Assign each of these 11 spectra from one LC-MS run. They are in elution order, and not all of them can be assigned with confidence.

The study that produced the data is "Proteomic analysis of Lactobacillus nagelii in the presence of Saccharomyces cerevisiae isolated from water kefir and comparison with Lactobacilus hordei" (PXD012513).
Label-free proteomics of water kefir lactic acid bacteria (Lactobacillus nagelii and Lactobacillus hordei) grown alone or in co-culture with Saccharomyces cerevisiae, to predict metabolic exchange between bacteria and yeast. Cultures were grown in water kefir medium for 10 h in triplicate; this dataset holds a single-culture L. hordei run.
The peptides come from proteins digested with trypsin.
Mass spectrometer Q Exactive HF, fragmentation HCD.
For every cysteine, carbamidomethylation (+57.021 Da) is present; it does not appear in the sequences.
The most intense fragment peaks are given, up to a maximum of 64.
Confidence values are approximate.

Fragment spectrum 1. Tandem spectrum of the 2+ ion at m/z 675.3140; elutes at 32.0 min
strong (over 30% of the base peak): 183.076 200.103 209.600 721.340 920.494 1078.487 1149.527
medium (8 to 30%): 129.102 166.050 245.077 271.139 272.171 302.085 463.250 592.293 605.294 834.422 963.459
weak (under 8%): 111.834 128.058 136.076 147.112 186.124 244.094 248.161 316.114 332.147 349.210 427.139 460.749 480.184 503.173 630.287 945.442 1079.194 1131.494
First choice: AQADEIEENTTK as its M+1 isotope [high, 99%]
Peaks accounted for: [(129.10, "y(1)-H2O+"), (147.11, "y(1)+"), (183.08, "b(2)-NH3+"), (200.10, "b(2)+"), (244.09, "int(EN)"), (245.08, "int(DE)"), (248.16, "y(2)+"), (271.14, "b(3)+"), (316.11, "int(ADE)"), (349.21, "y(3)+"), (463.25, "y(4)+"), (592.29, "y(5)+"), (630.29, "y(11)-H2O++"), (721.34, "y(6)+"), (834.42, "y(7)+"), (945.44, "y(8)-H2O+"), (963.46, "y(8)+"), (1078.49, "y(9)+"), (1149.53, "y(10)+")]

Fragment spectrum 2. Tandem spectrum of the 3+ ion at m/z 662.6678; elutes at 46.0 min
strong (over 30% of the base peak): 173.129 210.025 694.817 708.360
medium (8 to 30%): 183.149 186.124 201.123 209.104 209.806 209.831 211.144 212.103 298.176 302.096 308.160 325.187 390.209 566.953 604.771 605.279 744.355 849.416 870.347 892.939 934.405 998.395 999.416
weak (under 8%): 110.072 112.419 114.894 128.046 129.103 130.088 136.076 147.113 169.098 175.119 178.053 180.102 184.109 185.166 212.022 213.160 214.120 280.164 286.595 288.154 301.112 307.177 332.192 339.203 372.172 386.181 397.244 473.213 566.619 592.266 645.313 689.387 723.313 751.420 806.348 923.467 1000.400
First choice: SISPLVGGGGGGRPDM(+15.99)AQAGGK as its M+1 isotope [fairly high, 90%]
Peaks accounted for: [(129.10, "y(1)-H2O+"), (130.09, "y(1)-NH3+"), (147.11, "y(1)+"), (173.13, "a(2)+"), (186.12, "y(2)-H2O+"), (201.12, "b(2)+"), (214.12, "int(VGG)"), (280.16, "int(ISP-H2O)"), (288.15, "b(3)+"), (298.18, "int(ISP)"), (332.19, "y(4)+"), (397.24, "int(SPLV)"), (566.62, "y(19)+++"), (566.95, "y(19)+++ isotope"), (694.82, "y(16)++"), (744.36, "y(17)++"), (849.42, "y(19)++"), (892.94, "y(20)++")]

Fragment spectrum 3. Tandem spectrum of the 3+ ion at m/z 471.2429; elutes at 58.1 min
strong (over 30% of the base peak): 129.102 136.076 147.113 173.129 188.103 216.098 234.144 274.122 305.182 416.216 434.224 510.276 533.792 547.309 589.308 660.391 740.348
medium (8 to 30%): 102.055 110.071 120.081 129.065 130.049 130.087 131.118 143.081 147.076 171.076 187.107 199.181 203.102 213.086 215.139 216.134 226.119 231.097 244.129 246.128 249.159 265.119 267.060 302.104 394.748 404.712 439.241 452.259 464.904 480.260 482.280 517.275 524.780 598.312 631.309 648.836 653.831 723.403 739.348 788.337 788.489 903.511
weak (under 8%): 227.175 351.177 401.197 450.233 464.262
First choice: NTEYDKLIEASK as its M+1 isotope [high, 99%]
Peaks accounted for: [(102.06, "E immonium"), (129.10, "y(1)-H2O+"), (130.09, "y(1)-NH3+"), (136.08, "Y immonium"), (147.11, "y(1)+"), (188.10, "a(2)+"), (199.18, "int(LI-CO)"), (203.10, "int(TE-CO)"), (213.09, "int(TE-H2O)"), (216.10, "b(2)+"), (216.13, "y(2)-H2O+"), (227.18, "int(LI)"), (231.10, "int(TE)"), (234.14, "y(2)+"), (244.13, "int(DK)"), (305.18, "y(3)+"), (394.75, "y(7)++"), (416.22, "y(4)-H2O+"), (434.22, "y(4)+"), (452.26, "y(8)++"), (464.90, "precursor-H2O+++"), (533.79, "y(9)++"), (547.31, "y(5)+"), (589.31, "y(10)-H2O++"), (598.31, "y(10)++"), (648.84, "y(11)++"), (660.39, "y(6)+"), (788.49, "y(7)+"), (903.51, "y(8)+")]

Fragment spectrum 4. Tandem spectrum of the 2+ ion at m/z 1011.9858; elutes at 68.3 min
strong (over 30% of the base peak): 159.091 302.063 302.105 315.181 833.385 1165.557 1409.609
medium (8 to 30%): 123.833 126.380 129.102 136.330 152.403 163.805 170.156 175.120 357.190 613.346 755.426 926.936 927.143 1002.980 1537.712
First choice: GLWKQEDEENYVEQVR as its M+1 isotope [medium, 80%]; alternatively anything else [very low, 20%]
Peaks accounted for: [(159.09, "W immonium"), (175.12, "y(1)+"), (315.18, "int(WK)"), (357.19, "b(3)+"), (613.35, "b(5)+"), (833.39, "y(13)++"), (1002.98, "precursor-NH3++"), (1165.56, "y(9)+"), (1409.61, "y(11)+")]

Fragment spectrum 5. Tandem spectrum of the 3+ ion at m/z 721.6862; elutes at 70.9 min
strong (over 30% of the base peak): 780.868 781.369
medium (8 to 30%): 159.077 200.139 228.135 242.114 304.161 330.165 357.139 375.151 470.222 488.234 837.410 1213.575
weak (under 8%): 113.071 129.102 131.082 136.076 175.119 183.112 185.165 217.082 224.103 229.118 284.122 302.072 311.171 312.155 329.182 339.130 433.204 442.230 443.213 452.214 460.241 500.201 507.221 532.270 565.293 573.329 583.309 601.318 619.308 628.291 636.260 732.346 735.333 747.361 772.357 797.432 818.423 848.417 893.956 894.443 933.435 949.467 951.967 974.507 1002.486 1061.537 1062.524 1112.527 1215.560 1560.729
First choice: GTTDIIPGESEKWQSVEER as its M+2 isotope [high, 99%]
Peaks accounted for: [(131.08, "a(2)+"), (159.08, "b(2)+"), (175.12, "y(1)+"), (217.08, "int(TD)"), (229.12, "int(DI)"), (242.11, "b(3)-H2O+"), (284.12, "int(PGE)"), (304.16, "y(2)+"), (312.16, "int(TDI-H2O)"), (330.17, "int(TDI)"), (357.14, "b(4)-H2O+"), (375.15, "b(4)+"), (433.20, "y(3)+"), (460.24, "a(5)+"), (470.22, "b(5)-H2O+"), (488.23, "b(5)+"), (500.20, "int(PGESE)"), (532.27, "y(4)+"), (583.31, "b(6)-H2O+"), (601.32, "b(6)+"), (619.31, "y(5)+"), (628.29, "int(PGESEK)"), (732.35, "y(12)++"), (747.36, "y(6)+"), (772.36, "y(13)-NH3++"), (780.87, "y(13)++"), (781.37, "y(13)++ isotope"), (837.41, "y(14)++"), (893.96, "y(15)++"), (933.44, "y(7)+"), (1061.54, "y(8)+"), (1560.73, "y(13)+")]

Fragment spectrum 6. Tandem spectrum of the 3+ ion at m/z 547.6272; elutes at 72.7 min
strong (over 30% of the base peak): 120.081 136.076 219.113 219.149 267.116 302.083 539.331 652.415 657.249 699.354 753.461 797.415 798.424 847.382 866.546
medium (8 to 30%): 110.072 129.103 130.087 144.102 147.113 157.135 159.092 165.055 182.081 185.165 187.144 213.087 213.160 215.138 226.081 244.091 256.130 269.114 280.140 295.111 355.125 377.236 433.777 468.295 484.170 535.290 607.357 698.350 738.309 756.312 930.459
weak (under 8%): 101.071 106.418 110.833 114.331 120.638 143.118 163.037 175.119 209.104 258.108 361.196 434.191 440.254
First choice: QENESSVITLAHAIK as its M+1 isotope [high, 99%]
Peaks accounted for: [(101.07, "a(1)+"), (110.07, "H immonium"), (129.10, "y(1)-H2O+"), (130.09, "y(1)-NH3+"), (147.11, "y(1)+"), (258.11, "b(2)+"), (280.14, "int(AHA)"), (355.13, "b(3)-NH3+"), (377.24, "y(7)++"), (433.78, "y(8)++"), (468.30, "y(4)+"), (484.17, "b(4)-NH3+"), (539.33, "y(5)+"), (652.42, "y(6)+"), (657.25, "b(6)-H2O+"), (753.46, "y(7)+"), (756.31, "b(7)-H2O+"), (866.55, "y(8)+")]

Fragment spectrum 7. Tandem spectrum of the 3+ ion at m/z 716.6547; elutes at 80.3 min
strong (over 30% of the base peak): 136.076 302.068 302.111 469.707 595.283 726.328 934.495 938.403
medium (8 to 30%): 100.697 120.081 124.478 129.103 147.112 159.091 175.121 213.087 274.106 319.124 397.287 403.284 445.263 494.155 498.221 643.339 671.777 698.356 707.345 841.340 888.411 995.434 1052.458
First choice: KWIESDEYTGPDMTDFGR as its M+1 isotope [fairly high, 90%]
Peaks accounted for: [(120.08, "F immonium"), (136.08, "Y immonium"), (159.09, "W immonium"), (175.12, "y(1)+"), (213.09, "int(PD)"), (469.71, "y(8)++"), (498.22, "y(9)++"), (595.28, "y(5)+"), (726.33, "y(6)+"), (841.34, "y(7)+"), (888.41, "b(7)+"), (938.40, "y(8)+"), (995.43, "y(9)+")]

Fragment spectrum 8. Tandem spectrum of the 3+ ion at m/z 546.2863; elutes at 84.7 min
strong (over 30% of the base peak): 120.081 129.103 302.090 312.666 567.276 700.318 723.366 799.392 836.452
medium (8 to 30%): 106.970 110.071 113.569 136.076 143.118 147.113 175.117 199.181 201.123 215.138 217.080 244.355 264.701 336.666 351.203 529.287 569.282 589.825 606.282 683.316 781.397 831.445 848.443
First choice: AVFHNMVLGVSEGFK as its M+2 isotope [high, 99%]
Peaks accounted for: [(110.07, "H immonium"), (120.08, "F immonium"), (129.10, "y(1)-H2O+"), (143.12, "a(2)+"), (147.11, "y(1)+"), (217.08, "int(SE)"), (351.20, "y(3)+"), (567.28, "y(5)+"), (569.28, "b(5)+"), (700.32, "b(6)+"), (723.37, "y(7)+"), (799.39, "b(7)+"), (836.45, "y(8)+")]

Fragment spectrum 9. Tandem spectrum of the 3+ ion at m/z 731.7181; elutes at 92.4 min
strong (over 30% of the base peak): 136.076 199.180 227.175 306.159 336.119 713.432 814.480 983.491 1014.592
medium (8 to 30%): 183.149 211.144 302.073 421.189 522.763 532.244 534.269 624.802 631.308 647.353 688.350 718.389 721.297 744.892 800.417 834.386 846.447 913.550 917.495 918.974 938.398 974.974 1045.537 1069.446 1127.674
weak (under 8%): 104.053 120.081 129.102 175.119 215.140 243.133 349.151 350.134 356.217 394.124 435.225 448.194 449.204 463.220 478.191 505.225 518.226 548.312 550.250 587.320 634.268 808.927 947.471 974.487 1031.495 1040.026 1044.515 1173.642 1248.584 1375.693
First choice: LIEGYQLSDKQAQAILDMR as its M+1 isotope [high, 99%]
Peaks accounted for: [(104.05, "M immonium"), (136.08, "Y immonium"), (175.12, "y(1)+"), (199.18, "a(2)+"), (215.14, "int(IE-CO)"), (227.18, "b(2)+"), (243.13, "int(IE)"), (306.16, "y(2)+"), (349.15, "int(GYQ)"), (350.13, "int(EGY)"), (356.22, "b(3)+"), (421.19, "y(3)+"), (463.22, "int(IEGY)"), (478.19, "int(EGYQ)"), (534.27, "y(4)+"), (587.32, "y(10)++"), (647.35, "y(5)+"), (688.35, "y(12)++"), (718.39, "y(6)+"), (744.89, "y(13)++"), (800.42, "b(7)-NH3+"), (808.93, "y(14)++"), (846.45, "y(7)+"), (917.50, "y(8)+"), (918.97, "y(16)++"), (974.49, "y(17)-H2O++"), (974.97, "y(17)-NH3++"), (983.49, "y(17)++"), (1040.03, "y(18)++"), (1045.54, "y(9)+"), (1173.64, "y(10)+"), (1375.69, "y(12)+")]

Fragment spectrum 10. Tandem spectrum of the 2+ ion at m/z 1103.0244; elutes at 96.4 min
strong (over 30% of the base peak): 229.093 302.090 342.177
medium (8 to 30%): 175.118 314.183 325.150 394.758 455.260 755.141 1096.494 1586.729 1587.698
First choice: NNLIYFEDVTNNSNDYLR as its M+1 isotope [fairly high, 90%]
Peaks accounted for: [(175.12, "y(1)+"), (229.09, "b(2)+"), (314.18, "a(3)+"), (325.15, "b(3)-NH3+"), (342.18, "b(3)+"), (455.26, "b(4)+"), (1096.49, "y(9)+")]

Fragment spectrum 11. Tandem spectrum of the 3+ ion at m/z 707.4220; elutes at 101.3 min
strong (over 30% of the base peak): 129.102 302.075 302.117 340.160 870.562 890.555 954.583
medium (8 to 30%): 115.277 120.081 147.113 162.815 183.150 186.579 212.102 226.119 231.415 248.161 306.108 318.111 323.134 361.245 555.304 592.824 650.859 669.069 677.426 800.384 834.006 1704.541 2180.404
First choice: NPQLAEILQNKPSILVLTK as its M+1 isotope [fairly high, 90%]
Peaks accounted for: [(129.10, "y(1)-H2O+"), (147.11, "y(1)+"), (212.10, "b(2)+"), (226.12, "int(PQ)"), (248.16, "y(2)+"), (323.13, "b(3)-NH3+"), (340.16, "b(3)+"), (361.25, "y(3)+"), (669.07, "y(18)+++"), (677.43, "y(12)++"), (834.01, "y(15)++"), (870.56, "y(8)+"), (890.56, "y(16)++"), (954.58, "y(17)++")]